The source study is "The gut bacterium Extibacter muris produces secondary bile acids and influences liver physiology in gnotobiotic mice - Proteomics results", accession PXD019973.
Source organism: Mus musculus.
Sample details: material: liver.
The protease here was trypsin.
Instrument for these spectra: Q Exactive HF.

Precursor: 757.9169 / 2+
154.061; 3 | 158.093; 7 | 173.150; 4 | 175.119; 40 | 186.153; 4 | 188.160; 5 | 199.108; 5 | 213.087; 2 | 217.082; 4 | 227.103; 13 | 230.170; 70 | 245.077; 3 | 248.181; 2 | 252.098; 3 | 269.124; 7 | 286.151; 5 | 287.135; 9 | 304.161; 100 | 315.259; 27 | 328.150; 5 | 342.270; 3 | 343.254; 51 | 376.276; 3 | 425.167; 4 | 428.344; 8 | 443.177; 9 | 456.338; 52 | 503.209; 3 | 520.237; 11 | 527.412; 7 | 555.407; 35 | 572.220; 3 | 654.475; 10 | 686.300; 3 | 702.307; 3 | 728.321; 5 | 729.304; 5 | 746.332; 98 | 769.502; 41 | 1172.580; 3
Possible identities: {"[+229.1629]-LLVVDPETDER": "99%"}
Molecular formula: C63[13C]4H112N15[15N]O23
Mass error: +0.1 ppm
Bonds covered: 8 of 10
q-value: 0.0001
Order not shown by the fragments: P6-E7, T8-D9
Fragment assignments: y1-NH3 (158.093); y1 (175.119); internal-PE-CO (199.108); internal-DP (213.087); internal-TD (217.082); internal-PE (227.103); whole tag (230.170); internal-DE (245.077); y2-H2O (286.151); y2-NH3 (287.135); y2 (304.161); a1 (315.259); internal-PET (328.150); b1 (343.254); a2 (428.344); internal-DPET (443.177); b2 (456.338); y4-NH3 (503.209); y4 (520.237); a3 (527.412); b3 (555.407); internal-PETDE (572.220); b4 (654.475); y6-H2O (728.321); y6-NH3 (729.304); y6 (746.332); b5 (769.502); y10 (1172.580)